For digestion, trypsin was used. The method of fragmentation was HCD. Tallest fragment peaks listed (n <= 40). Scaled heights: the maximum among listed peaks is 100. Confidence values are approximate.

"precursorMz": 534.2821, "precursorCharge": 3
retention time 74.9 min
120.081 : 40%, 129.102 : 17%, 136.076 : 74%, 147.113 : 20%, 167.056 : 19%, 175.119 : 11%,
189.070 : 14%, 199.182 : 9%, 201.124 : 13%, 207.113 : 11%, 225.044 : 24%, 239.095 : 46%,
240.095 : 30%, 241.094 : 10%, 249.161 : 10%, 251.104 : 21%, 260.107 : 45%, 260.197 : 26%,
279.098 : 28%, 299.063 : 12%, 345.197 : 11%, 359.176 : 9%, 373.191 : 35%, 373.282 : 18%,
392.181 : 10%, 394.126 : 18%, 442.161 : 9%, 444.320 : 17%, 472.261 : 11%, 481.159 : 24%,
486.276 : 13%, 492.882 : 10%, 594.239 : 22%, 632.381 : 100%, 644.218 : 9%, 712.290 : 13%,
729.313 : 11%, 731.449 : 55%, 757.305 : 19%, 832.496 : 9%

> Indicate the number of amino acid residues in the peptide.
14 residues long.

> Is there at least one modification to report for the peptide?
Modifications to report: none.

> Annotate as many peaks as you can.
147.113 is y1 +K; 260.197 is y2 +I; 373.282 is y3 +L; 444.320 is y4 +A; 632.381 is y6 +GM; 731.449 is y7 +V; 201.124 is b2 +LS; 594.239 is b5 +DYD; 757.305 is b6 +Y; 129.102 is y1-H2O; 729.313 is a6; 189.070 is GM internal; 251.104 is DY-CO internal; 260.107 is GMA internal; 279.098 is DY internal; 359.176 is VGMA internal; 373.191 is GMAL internal; 392.181 is DYL internal; 394.126 is DYD internal; 442.161 is YDY internal; 481.159 is SDYD internal; 136.076 is immonium Y

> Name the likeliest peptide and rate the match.
1. LSDYDYLVGMALIK | 99%

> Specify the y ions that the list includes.
y1, y2, y3, y4, y6 and y7.

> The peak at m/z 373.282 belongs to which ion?
m/z 373.282 = y3; the last 3 residues (LIK), charge 1+.

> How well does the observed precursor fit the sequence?
+1.6 ppm, based on a calculated m/z of 534.2812.